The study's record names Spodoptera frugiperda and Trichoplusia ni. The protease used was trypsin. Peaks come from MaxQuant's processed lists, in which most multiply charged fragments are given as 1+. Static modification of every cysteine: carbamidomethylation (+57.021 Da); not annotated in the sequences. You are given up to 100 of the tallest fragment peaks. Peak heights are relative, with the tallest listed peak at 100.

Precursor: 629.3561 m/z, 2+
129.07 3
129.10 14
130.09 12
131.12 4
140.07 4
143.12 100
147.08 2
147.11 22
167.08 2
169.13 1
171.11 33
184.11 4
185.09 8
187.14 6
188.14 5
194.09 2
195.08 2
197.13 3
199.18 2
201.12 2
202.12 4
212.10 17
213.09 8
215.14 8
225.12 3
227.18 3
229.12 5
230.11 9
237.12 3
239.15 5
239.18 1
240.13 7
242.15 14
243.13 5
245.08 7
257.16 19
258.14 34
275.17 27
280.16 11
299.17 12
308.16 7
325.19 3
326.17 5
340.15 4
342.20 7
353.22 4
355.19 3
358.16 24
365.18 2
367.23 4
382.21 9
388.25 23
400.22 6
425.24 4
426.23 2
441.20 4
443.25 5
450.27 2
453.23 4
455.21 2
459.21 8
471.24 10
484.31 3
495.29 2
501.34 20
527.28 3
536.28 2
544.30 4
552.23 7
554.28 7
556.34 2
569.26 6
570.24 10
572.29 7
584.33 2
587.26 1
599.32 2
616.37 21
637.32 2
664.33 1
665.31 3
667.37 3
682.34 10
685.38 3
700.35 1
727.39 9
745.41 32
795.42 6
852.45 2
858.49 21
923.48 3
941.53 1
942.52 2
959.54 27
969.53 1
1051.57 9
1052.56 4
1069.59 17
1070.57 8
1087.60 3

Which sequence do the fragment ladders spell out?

Neutral mass 1256.698 Da (precursor m/z 629.3561, 2+).

Start at 19.018 (water plus a proton) and follow the y series from the C-terminus:
y1 147.11: +128.09 = K
y2 275.17: +128.06 = Q
y3 388.25: +113.08 = L/I
y4 501.34: +113.09 = L/I
y5 616.37: +115.03 = D
y6 745.41: +129.04 = E
y7 858.49: +113.08 = L/I
y8 959.54: +101.05 = T
y9 1087.60: +128.06 = Q
From the last y ion up to MH+: 170.10 = a gap that may be A + V, or G + L/I (this step gives no order)

b ladder, read from the N-terminal end, beginning with a proton (1.007):
b2 171.11: +170.10 = a gap that may be A + V, or G + L/I (this step gives no order)
b3 299.17: +128.06 = Q
b4 400.22: +101.05 = T

These singly charged ions give only part of the sequence: [170.10]QTLEDLLQK. L stands for leucine or isoleucine, which have the same mass.

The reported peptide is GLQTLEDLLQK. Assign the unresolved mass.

170.10: GL, 170.106 by calculation
Calculated mass 1256.698 Da; observed 1256.698 Da.

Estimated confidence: high, 99%
Ions assigned:
143.12 a2
258.14 y2-17
171.11 b2
745.41 y6
959.54 y8
275.17 y2
358.16 internal LED
388.25 y3
147.11 y1
858.49 y7
616.37 y5
501.34 y4
257.16 y2-18
212.10 internal QT-18
1069.59 y9-18
129.10 y1-18
242.15 internal LQ
130.09 y1-17
299.17 b3
471.24 internal LEDL
230.11 internal QT
727.39 y6-18
382.21 b4-18
459.21 internal TLED
215.14 internal TL
1070.57 y9-17
342.20 internal DLL
245.08 internal ED
400.22 b4
187.14 internal TL-28
229.12 internal DL
243.13 internal LE
340.15 internal LED-18
544.30 y9^2+
202.12 internal QT-28
484.31 y4-17
227.18 internal LL
197.13 internal TL-18
225.12 internal LE-18
1087.60 y9
495.29 b5-18
852.45 b8-18
201.12 internal DL-28
199.18 internal LL-28
942.52 y8-17
941.53 y8-18